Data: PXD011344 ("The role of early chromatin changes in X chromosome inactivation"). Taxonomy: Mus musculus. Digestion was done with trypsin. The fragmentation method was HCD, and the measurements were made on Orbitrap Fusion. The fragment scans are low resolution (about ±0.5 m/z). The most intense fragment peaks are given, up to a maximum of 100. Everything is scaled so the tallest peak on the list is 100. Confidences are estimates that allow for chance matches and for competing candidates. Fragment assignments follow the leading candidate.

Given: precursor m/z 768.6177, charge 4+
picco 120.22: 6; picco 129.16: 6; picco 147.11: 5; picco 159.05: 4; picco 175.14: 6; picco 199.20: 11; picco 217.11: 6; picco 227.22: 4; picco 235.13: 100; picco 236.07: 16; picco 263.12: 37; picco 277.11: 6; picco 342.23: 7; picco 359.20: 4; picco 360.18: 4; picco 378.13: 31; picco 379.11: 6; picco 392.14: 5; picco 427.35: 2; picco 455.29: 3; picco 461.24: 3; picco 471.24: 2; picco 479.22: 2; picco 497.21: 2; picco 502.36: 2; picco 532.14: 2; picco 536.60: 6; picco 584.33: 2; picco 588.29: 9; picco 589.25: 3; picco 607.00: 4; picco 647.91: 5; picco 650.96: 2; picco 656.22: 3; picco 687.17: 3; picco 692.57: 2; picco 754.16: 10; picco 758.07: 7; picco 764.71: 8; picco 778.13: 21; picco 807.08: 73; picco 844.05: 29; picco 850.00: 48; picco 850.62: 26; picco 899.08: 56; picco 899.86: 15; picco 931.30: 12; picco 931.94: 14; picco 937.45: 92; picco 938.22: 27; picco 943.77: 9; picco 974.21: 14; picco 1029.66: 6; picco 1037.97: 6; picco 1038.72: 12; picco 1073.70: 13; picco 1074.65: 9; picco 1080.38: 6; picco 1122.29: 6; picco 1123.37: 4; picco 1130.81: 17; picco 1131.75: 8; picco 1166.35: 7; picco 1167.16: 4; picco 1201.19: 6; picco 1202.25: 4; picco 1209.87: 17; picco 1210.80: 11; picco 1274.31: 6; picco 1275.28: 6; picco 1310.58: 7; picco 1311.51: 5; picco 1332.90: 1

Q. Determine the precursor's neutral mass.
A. 3070.442 Da; that is (m/z − 1.00728) times 4.

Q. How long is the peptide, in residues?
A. The peptide is 25 residues long.

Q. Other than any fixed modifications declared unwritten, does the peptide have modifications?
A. None.

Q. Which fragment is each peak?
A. 235.13 a2+; 937.45 y23+++; 807.08 y20+++; 899.08 y22+++; 850.00 y21+++; 263.12 b2+; 378.13 b3+; 778.13 y19+++; 1130.81 y18++; 1209.87 y20++; 974.21 y15++; 1073.70 y17++; 931.30 y23-H2O+++; 754.16 y18+++; 943.77 b16++; 758.07 b13++; 1166.35 y19++; 129.16 y1-H2O+; 1037.97 y16++; 120.22 imm F; 1274.31 y21++; 379.11 b3+ isotope; 147.11 y1+; 502.36 y4+

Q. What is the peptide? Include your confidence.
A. DFDFESANAQFNKEEIDREFHNKLK
Probability: 0.99